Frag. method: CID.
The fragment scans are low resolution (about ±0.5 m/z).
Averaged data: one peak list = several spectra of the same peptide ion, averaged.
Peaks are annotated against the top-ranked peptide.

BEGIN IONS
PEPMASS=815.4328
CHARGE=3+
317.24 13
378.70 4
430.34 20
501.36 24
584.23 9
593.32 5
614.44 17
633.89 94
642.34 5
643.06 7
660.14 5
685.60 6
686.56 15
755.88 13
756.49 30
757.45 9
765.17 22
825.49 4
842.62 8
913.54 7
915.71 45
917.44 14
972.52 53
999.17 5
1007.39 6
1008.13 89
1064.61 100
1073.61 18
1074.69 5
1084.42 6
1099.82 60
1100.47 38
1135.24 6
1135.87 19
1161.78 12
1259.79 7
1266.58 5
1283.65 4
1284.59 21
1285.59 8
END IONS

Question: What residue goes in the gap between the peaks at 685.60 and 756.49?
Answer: Spacing 70.89 -> alanine (A), residue mass 71.04.

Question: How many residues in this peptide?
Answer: A total of 22 residues.

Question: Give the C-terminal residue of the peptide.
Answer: Residue: arginine (R).

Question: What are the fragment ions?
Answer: 317.24 (y3), 430.34 (y4), 501.36 (y5), 593.32 (b10^2+), 614.44 (y6 or b4), 633.89 (b11-H2O^2+), 643.06 (b11^2+), 685.60 (b5), 686.56 (b12^2+), 755.88 (y15-H2O^2+), 756.49 (b6), 757.45 (b6 M+1), 765.17 (y15^2+), 825.49 (y8-NH3), 842.62 (y8), 913.54 (y9), 915.71 (y18^2+ or b16^2+), 972.52 (b17^2+), 999.17 (b18-H2O^2+), 1008.13 (b18^2+), 1064.61 (b19^2+), 1073.61 (y10), 1074.69 (y10 M+1), 1099.82 (b20^2+), 1135.87 (b21^2+), 1259.79 (y12), 1284.59 (b11), 1285.59 (b11 M+1)

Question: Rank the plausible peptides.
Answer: [+229.1629]-AALEAAC[+57.0215]PATVSC[+57.0215]ADILALAAR [0.99]

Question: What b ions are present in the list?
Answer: b5, b6, b10, b11, b12, b17, b18, b19, b20 and b21.